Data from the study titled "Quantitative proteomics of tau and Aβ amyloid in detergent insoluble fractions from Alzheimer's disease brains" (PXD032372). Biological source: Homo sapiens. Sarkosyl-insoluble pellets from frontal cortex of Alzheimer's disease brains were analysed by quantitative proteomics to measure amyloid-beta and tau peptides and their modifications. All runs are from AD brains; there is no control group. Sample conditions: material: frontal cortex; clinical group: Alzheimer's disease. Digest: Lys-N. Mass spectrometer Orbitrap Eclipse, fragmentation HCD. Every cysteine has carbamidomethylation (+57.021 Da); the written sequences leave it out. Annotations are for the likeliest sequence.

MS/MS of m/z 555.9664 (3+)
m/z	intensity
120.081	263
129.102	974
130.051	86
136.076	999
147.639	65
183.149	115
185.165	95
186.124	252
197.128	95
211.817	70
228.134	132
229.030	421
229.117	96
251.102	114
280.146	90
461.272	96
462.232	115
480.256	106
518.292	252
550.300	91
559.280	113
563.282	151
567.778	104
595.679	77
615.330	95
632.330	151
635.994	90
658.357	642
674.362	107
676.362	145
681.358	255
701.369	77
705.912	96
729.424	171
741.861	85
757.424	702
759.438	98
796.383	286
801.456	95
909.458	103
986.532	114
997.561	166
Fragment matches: F immonium 120.081, Y immonium 136.076, internal GK 186.124, internal PV 197.128, internal VQ 228.134, internal ID 229.117, b5^2 280.146, y4 461.272, b4 462.232, y5 518.292, parent-NH3^3 550.300, b5 559.280, b6 658.357, y6 681.358, a7 729.424, b7 757.424, y7 796.383, y8 909.458
Possible sequences: {"KEFGPVVIDYGKVQS": "confident"}
Theoretical neutral mass: 1664.8774 Da | Explained intensity: 56% | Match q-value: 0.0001 | Protein match: Cytoplasmic dynein 1 heavy chain 1 (DYNC1H1, Q14204) | Residues: 1100-1114 | Neutral mass: 1664.877 Da | Order taken from the database: K1-G4, K12-S15